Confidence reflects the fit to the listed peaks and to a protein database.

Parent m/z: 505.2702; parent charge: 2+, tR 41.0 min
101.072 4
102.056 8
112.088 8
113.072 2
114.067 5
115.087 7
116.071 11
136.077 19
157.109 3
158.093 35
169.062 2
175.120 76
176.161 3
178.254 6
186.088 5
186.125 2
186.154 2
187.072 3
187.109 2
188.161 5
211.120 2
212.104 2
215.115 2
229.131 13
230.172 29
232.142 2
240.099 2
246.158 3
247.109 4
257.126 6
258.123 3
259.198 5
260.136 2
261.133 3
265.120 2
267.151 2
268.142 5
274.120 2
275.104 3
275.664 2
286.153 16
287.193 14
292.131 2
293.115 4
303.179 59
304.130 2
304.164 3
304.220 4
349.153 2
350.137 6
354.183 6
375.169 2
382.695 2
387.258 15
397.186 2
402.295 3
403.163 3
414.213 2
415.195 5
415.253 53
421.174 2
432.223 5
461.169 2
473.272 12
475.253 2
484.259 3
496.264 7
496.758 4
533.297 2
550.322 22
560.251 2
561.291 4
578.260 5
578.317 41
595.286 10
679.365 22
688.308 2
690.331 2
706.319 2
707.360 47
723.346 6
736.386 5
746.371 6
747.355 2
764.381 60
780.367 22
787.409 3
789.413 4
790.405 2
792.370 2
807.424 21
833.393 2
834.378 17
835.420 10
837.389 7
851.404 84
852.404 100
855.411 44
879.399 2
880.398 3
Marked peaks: {"175.120": "y1", "764.381": "b5", "303.179": "y3", "415.253": "b2", "707.360": "b4", "578.317": "b3", "158.093": "y1-17", "230.172": "cleaved tag", "550.322": "a3", "679.365": "a4", "807.424": "a6", "136.077": "imm. Y", "286.153": "y3-17", "387.258": "a2", "287.193": "b1", "229.131": "y2-17", "595.286": "y5", "835.420": "b6", "112.088": "imm. R-17", "102.056": "imm. E", "496.264": "parent-18^2", "350.137": "int. YEG", "723.346": "y6", "746.371": "b5-18", "432.223": "y4", "578.260": "y5-17", "736.386": "a5", "415.195": "y4-17", "259.198": "a1", "496.758": "parent-17^2", "293.115": "int. YE", "101.072": "imm. Q", "561.291": "b3-17", "246.158": "y2", "187.072": "int. EG", "275.104": "int. YE-18", "157.109": "y1-18", "403.163": "int. QYE-18", "706.319": "y6-17", "414.213": "y4-18", "421.174": "int. QYE", "265.120": "int. YE-28", "292.131": "int. QY", "169.062": "int. EG-18", "747.355": "b5-17", "690.331": "b4-17"}
Candidate peptides:
1. [+229.1629]-GQYEGAR - almost certain, 99%
Mods: a TMT 6/10/11-plex tag on the N-terminus; Elemental formula: C40[13C]4H69N12[15N]O14; Mass error: +6.6 ppm; Explained intensity: 61%; Bond coverage: 6 of 6; Taxon: Desulfitobacterium hafniense; Neutral mass: 1008.526 Da

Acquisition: Source species: Desulfitobacterium hafniense DCB-2. Conditions of this sample: strain: DCB-2; material: cells; extract: OFF-Gel peptide fraction; fraction: 07. The proteins underwent trypsin digestion. Instrument: Orbitrap Fusion Lumos (fragmentation by HCD).